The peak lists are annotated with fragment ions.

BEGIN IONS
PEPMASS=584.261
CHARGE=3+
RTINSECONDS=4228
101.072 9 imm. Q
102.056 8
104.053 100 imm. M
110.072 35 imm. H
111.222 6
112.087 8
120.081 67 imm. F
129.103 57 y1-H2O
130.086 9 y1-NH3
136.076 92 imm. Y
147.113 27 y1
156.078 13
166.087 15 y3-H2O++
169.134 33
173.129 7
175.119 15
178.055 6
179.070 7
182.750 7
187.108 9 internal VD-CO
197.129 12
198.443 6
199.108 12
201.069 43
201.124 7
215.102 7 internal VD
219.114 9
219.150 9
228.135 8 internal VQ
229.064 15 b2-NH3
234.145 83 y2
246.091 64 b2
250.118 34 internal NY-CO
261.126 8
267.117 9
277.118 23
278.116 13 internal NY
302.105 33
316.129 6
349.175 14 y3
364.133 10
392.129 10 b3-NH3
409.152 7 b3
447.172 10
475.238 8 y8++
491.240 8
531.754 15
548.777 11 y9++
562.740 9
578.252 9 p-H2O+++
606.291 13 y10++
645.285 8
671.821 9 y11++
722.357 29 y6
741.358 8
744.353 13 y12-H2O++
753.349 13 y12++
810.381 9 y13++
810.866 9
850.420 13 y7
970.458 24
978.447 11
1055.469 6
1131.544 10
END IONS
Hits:
* MNYMDFVQHHVDSK: 0.99
Molecular formula: C76H111N21O23S2
Matched intensity: 66%
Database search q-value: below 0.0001
Stretches of unproven order: H9-V11

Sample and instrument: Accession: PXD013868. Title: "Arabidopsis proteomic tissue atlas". The biological source of the sample is Arabidopsis thaliana. Atlas of the proteome and phosphoproteome of 30 tissues of Arabidopsis thaliana Col-0, with protein complex profiling by size-exclusion chromatography in leaf, flower and root, and a seed protein chase experiment with cycloheximide or MG132 over 8 to 24 h. Each sample was deeply fractionated offline, so runs are fractions of samples. Tissues homogenized, trypsin digested; full proteome fractionated by hydrophilic strong anion exchange (24 fractions), phosphopeptides IMAC-enriched and basic RP fractionated; native SEC (Superose 6, 80 fractions); DDA on Q Exactive HF. Sample details: strain: Columbia-0; genotype: wild type. The digesting enzyme was trypsin. The measurements used Q Exactive HF as the mass spectrometer and HCD for fragmentation.